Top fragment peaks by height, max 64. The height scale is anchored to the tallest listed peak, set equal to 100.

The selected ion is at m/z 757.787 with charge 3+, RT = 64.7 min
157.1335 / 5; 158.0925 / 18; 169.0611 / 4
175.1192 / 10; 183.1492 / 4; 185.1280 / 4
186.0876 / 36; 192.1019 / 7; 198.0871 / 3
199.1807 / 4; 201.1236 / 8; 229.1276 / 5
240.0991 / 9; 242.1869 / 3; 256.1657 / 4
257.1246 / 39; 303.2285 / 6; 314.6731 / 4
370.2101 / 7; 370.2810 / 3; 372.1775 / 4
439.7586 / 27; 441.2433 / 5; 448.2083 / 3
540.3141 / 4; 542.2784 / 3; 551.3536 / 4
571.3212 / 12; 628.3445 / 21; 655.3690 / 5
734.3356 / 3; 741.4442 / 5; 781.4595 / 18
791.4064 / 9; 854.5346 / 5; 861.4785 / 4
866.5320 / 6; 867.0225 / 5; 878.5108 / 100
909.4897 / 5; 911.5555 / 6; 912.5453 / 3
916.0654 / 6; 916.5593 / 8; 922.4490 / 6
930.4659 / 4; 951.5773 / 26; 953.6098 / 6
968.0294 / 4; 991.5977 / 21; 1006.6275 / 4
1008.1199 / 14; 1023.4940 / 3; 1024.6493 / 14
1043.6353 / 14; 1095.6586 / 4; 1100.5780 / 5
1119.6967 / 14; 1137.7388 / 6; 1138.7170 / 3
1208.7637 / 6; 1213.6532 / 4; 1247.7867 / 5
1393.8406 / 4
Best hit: NAAIAVLEELKKLPPLPAVER
Match probability: 99%
Monoisotopic mass: 2270.3362 Da | Species: Homo sapiens | Residues the ladder does not order: N1-A2, L7-L10, P15-L16, P17-E20
Matched peaks: [(175.1192, "y1"), (571.3212, "y5"), (781.4595, "y7"), (878.5108, "y8"), (439.7586, "y8^2"), (991.5977, "y9"), (1119.6967, "y10"), (1247.7867, "y11"), (866.5320, "y15^2"), (916.0654, "y16^2"), (951.5773, "y17^2"), (1008.1199, "y18^2"), (1043.6353, "y19^2"), (186.0876, "b2"), (257.1246, "b3"), (370.2101, "b4"), (441.2433, "b5"), (540.3141, "b6"), (1393.8406, "b13"), (861.4785, "y8-NH3"), (169.0611, "b2-NH3"), (240.0991, "b3-NH3"), (158.0925, "a2"), (229.1276, "a3"), (157.1335, "internal AI-CO"), (185.1280, "internal AI"), (242.1869, "internal LK"), (256.1657, "internal AAI"), (370.2810, "internal LKK"), (372.1775, "internal LEE"), (916.5593, "y16^2 M+1")]

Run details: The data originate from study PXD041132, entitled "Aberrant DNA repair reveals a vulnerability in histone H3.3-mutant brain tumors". The sample under study is from Homo sapiens. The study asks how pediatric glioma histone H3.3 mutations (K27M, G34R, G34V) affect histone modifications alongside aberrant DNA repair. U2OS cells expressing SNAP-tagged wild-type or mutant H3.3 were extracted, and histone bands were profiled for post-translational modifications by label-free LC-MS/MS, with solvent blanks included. Experimental condition: strain: U2OS; material: cells (histone gel bands from total extract). Proteins were proteolysed with trypsin. The mass spectrometer used was Q Exactive HF, with HCD as the fragmentation method.